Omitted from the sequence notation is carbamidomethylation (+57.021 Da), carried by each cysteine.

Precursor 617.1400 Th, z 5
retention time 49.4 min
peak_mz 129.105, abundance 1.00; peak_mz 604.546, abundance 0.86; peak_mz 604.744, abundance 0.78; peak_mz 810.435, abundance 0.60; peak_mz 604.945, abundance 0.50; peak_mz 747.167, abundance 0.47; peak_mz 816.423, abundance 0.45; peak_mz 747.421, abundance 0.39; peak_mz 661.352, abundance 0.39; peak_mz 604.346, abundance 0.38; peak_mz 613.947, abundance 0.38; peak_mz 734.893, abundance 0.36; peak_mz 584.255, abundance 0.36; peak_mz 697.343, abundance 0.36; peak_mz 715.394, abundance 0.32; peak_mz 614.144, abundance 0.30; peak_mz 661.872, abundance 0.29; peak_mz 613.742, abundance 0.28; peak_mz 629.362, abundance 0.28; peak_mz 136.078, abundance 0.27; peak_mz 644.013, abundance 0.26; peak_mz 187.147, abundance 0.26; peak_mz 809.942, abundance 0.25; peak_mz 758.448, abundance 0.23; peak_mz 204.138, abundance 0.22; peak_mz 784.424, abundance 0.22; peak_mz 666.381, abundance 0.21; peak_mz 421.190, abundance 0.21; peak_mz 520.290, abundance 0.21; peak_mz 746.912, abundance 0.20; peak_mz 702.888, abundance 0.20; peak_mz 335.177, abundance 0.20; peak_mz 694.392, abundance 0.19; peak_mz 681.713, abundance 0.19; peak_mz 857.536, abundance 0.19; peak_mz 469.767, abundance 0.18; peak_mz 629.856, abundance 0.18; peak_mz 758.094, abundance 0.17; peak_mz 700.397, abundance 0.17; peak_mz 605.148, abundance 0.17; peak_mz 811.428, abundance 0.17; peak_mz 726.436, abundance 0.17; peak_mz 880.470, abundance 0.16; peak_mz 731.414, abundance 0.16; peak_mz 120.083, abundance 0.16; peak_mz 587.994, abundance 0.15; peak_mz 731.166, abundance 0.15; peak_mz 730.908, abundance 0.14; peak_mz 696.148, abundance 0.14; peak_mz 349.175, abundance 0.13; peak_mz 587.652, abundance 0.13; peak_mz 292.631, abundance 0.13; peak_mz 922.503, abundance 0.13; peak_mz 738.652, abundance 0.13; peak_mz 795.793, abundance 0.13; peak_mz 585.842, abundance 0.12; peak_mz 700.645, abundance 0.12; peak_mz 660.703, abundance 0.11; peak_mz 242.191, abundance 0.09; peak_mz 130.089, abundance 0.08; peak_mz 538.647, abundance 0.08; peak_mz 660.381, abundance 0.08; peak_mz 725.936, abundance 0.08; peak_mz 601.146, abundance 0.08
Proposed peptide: PGEHYILKTLGIKYFSM(ox)TEVDRLGIGK (99%)
Mods: oxidation on M17
Calculated mass: 3080.6369 Da
Matched intensity: 66%
Bonds covered: 14 of 26
Source protein: Arginase-1 (ARG1, P05089)
Protein positions: 184-210
Measured neutral mass: 3080.664 Da
Order not fixed by the main ion series: P1-H4, G11-I12, S16-E19, V20-G24, G26-K27
Matched peaks: Imm-F = 120.083; y1-H2O = 129.105; y1-NH3 = 130.089; Imm-Y = 136.078; y2 = 204.138; b5²⁺ = 292.631; b6²⁺ = 349.175; b4 = 421.190; b8²⁺ = 469.767; b9²⁺ = 520.290; b14³⁺ = 538.647; b5 = 584.255; p-CH4SO⁵⁺ = 604.346; p-CH4SO⁵⁺+i = 604.546; p-CH4SO⁵⁺+2i = 604.744; p-CH4SO⁵⁺+3i = 604.945; p-NH3⁵⁺ = 613.742; p-NH3⁵⁺+i = 613.947; p-NH3⁵⁺+2i = 614.144; y17³⁺ = 644.013; y12²⁺ = 661.352; y18³⁺ = 681.713; b6 = 697.343; y13-CH4SO²⁺ = 702.888; y19³⁺ = 715.394; b13²⁺ = 725.936; y13²⁺ = 734.893; y20³⁺ = 758.094; y14-CH4SO²⁺ = 784.424; y21³⁺ = 795.793; b7 = 810.435; y14²⁺ = 816.423; y8 = 857.536; y15²⁺ = 880.470; b24³⁺ = 922.503

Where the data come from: The sample is from Homo sapiens. Peptides were fragmented with HCD.